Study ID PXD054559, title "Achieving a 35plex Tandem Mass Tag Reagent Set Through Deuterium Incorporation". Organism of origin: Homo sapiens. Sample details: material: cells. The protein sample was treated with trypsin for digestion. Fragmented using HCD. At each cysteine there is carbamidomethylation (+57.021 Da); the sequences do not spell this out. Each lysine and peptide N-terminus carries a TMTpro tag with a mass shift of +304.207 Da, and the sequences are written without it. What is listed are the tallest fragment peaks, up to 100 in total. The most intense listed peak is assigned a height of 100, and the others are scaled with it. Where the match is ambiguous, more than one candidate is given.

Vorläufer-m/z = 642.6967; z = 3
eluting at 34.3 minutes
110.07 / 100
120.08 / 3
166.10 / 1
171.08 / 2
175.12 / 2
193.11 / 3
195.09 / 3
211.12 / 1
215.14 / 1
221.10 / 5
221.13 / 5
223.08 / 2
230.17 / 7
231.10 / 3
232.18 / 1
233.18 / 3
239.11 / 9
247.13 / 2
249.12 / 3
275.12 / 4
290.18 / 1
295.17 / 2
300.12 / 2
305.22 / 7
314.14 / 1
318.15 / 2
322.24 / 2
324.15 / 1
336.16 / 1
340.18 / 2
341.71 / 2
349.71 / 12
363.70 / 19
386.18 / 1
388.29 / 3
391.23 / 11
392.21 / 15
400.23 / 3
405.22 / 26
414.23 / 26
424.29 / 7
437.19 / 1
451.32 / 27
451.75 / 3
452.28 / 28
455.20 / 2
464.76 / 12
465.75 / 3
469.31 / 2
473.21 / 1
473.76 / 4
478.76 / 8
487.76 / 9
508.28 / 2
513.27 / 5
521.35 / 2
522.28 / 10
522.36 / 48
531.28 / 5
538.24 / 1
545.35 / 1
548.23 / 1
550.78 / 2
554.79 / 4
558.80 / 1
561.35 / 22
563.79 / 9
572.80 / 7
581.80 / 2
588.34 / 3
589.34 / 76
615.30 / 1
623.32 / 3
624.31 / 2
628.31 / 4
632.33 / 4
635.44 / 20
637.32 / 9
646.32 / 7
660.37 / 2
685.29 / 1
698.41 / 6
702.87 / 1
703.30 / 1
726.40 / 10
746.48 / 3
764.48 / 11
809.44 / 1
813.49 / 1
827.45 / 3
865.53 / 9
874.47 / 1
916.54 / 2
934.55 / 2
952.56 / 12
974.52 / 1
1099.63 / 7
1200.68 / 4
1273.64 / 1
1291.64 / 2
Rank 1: FHHTFSTEIAK
Probability correct: 99%
PTMs: only the fixed ones
Elemental formula: C77[13C]14H138N18[15N]4O23
Theoretical neutral mass: 1925.0656 Da
Precursor mass error: +1.4 ppm
Explained intensity: 78%
Backbone bonds with an ion: 10 of 10
Protein match: Protein disulfide-isomerase A4 (PDIA4, P13667)
Protein positions: 336-346
Organism: Homo sapiens
Order not fixed by the main ion series: none
Annotated peaks: 451.32 [y1]; 522.36 [y2]; 635.44 [y3]; 764.48 [y4]; 865.53 [y5]; 952.56 [y6]; 1099.63 [y7]; 1200.68 [y8]; 452.28 [b1]; 589.34 [b2]; 295.17 [b2++]; 726.40 [b3]; 363.70 [b3++]; 827.45 [b4]; 414.23 [b4++]; 974.52 [b5]; 487.76 [b5++]; 531.28 [b6++]; 581.80 [b7++]; 1291.64 [b8]; 646.32 [b8++]; 702.87 [b9++]; 746.48 [y4-H2O]; 934.55 [y6-H2O]; 660.37 [y9-H2O++]; 809.44 [b4-H2O]; 405.22 [b4-H2O++]; 478.76 [b5-H2O++]; 522.28 [b6-H2O++]; 572.80 [b7-H2O++]; 1273.64 [b8-H2O]; 637.32 [b8-H2O++]; 424.29 [a1]; 561.35 [a2]; 698.41 [a3]; 211.12 [int HT-CO]; 221.10 [int HT-H2O]; 221.13 [int TF-CO]; 231.10 [int TE]; 239.11 [int HT]; 247.13 [int HH-CO]; 249.12 [int TF]; 275.12 [int HH]; 336.16 [int TFS]; 386.18 [int HTF]; 473.21 [int HTFS]; 110.07 [imm H]; 120.08 [imm F]; 305.22 [intact tag]